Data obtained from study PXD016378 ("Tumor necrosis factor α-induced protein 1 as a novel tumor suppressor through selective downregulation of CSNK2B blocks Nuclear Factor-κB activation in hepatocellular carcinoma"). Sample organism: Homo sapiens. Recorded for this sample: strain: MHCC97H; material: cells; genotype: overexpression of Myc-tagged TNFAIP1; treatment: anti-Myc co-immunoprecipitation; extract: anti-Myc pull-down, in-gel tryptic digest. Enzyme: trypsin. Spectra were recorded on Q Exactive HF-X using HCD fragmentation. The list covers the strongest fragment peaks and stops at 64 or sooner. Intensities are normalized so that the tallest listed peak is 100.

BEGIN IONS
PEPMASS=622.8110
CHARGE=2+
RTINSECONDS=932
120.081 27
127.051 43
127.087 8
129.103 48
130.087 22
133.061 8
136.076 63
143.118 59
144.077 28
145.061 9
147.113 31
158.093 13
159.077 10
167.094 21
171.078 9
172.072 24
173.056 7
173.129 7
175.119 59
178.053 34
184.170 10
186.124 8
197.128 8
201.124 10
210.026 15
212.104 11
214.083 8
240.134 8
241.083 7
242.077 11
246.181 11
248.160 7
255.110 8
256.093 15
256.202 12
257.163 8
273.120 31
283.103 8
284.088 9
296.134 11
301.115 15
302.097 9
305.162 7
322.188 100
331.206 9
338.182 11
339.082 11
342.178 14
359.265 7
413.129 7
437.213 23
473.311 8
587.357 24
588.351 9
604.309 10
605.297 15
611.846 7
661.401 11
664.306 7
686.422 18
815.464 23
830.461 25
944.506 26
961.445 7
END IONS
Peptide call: [+57.0215]-NEEEVNNLVK
Confidence in the match: low, 55%
Alternatives: NE[+57.0215]EEVNNLVK (very low, 30%); none of these (very low, 15%)
The site of the modification is ambiguous.
Peak annotations (first sequence):
- 129.103: y1-H2O
- 130.087: y1-NH3
- 144.077: a1
- 147.113: y1
- 172.072: b1
- 246.181: y2
- 273.120: a2
- 283.103: b2-H2O
- 284.088: b2-NH3
- 301.115: b2
- 342.178: internal-NNL
- 359.265: y3
- 413.129: b3-NH3
- 473.311: y4
- 587.357: y5
- 686.422: y6
- 815.464: y7
- 944.506: y8